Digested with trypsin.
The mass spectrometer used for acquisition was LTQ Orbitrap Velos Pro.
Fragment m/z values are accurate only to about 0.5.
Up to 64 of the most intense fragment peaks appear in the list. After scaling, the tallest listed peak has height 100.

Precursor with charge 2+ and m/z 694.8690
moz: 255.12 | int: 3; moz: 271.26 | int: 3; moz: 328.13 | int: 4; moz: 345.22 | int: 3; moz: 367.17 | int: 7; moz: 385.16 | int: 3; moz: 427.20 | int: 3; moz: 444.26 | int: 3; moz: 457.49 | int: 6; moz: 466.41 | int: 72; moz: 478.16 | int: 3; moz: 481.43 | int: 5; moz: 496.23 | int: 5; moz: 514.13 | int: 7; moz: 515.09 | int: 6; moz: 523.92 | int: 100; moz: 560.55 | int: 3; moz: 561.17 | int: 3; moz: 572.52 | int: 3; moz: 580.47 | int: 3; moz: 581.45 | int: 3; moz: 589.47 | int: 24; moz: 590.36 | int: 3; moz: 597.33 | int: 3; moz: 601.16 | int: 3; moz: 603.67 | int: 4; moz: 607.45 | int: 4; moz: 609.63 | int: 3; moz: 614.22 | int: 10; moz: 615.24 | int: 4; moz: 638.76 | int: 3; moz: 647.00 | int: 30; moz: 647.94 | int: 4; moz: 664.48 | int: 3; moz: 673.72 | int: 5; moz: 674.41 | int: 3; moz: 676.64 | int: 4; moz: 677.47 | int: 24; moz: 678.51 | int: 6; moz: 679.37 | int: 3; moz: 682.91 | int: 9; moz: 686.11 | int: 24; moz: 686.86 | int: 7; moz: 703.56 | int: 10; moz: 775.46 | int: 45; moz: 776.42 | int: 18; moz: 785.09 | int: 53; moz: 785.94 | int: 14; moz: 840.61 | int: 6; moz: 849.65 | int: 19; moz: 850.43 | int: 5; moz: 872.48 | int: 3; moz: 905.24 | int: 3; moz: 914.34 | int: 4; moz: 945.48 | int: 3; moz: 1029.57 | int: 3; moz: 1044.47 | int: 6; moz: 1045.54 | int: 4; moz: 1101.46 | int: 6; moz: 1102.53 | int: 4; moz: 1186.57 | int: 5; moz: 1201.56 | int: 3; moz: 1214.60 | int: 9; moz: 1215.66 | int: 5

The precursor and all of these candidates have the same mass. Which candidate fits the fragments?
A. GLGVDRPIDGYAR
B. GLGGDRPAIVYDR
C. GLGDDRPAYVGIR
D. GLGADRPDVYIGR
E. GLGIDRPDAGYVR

Answer: C
In terms of matched b and y ions, the counts are 6 for A, 4 for B, 14 for C, 6 for D and 4 for E.

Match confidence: confident, 99%
Ion assignments:
345.22: y3
444.26: y4
607.45: y5
775.46: y7
466.41: y8^2
523.92: y9^2
614.22: b6
945.48: b9
1044.47: b10
1101.46: b11
1214.60: b12
328.13: y3-NH3
427.20: y4-NH3
1029.57: y9-NH3
1201.56: y11-NH3
597.33: b6-NH3
1186.57: a12
686.11: precursor-H2O^2
615.24: b6 M+1
776.42: y7 M+1
1045.54: b10 M+1
1102.53: b11 M+1
1215.66: b12 M+1